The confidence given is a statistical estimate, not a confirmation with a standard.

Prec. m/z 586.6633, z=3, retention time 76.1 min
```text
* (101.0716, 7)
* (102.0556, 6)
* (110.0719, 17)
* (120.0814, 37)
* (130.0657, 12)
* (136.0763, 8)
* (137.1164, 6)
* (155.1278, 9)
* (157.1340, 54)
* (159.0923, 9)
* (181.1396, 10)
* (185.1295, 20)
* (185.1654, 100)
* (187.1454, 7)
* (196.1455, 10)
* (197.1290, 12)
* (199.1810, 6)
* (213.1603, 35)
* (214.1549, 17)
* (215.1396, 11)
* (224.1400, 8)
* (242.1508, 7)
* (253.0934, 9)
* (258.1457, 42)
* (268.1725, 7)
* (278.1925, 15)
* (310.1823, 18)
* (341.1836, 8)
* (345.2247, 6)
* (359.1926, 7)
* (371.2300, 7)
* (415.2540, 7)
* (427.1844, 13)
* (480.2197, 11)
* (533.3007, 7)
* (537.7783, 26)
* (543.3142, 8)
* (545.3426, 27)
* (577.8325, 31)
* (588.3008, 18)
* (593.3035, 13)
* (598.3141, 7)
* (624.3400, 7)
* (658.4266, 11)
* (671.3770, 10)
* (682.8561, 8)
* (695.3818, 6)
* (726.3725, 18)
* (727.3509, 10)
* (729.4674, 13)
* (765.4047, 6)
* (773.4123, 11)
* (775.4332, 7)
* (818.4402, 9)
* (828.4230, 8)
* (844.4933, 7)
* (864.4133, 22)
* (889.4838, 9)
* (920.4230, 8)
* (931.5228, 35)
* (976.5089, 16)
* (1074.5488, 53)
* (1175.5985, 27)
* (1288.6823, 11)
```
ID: IVSGIITPIHEQWEK[+8.0142] (prob. 0.99)
Modified residues: a heavy SILAC label on K15; Formula: C75[13C]6H128N18[15N]2O23; Theoretical neutral mass: 1756.9603 Da; Share of listed intensity explained: 42%; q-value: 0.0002; Taxon: Homo sapiens; Residues the ladder does not order: I1-V2, S3-I5, P8-I9, Q12-E14
Peak labels: 101.07 [imm(Q)], 102.06 [imm(E)], 110.07 [imm(H)], 137.12 [y1-H2O], 155.13 [y1], 159.09 [imm(W)], 185.17 [a2], 213.16 [b2], 258.15 [internal-SGI], 371.23 [internal-SGII], 537.78 [y8 2+], 588.30 [y9 2+], 598.31 [y4], 727.35 [y5], 773.41 [y13 2+], 864.41 [y6], 1074.55 [y8], 1175.60 [y9], 1288.68 [y10]

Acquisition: The sample was prepared from Homo sapiens. Digested with trypsin. Spectra were acquired by HCD fragmentation; the instrument was Q Exactive.